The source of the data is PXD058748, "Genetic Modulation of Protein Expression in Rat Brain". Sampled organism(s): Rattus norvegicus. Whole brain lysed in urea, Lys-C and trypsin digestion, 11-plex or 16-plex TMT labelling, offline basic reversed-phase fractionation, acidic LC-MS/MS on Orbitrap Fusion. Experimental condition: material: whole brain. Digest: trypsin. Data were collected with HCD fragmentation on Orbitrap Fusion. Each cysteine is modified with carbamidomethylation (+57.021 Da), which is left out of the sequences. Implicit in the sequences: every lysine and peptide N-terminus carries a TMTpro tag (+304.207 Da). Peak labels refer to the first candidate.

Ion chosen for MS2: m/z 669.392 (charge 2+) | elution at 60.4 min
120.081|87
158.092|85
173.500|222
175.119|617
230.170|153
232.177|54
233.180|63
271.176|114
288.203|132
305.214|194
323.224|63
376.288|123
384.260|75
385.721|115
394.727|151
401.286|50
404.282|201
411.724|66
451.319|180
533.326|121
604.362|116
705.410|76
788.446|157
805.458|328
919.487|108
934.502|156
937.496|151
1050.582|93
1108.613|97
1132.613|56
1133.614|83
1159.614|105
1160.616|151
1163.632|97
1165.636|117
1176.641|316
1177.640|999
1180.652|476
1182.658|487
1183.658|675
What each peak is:
mz,ion
175.119,y1
288.203,y2
401.286,y3
805.458,y7
934.502,y8
404.282,b1
533.326,b2
604.362,b3
705.410,b4
937.496,b6
1050.582,b7
158.092,y1-NH3
271.176,y2-NH3
384.260,y3-NH3
788.446,b5-H2O
919.487,b6-H2O
376.288,a1
305.214,cleaved tag
Leading candidate: VEATTMLIR (0.99)
Modifications: only the fixed ones
Cleavages seen: 7 of 8
Source protein: Iron-sulfur cluster assembly factor IBA57, mitochondrial (Iba57, D4ADG2)
Organism: Rattus norvegicus
Precursor neutral mass: 1336.769 Da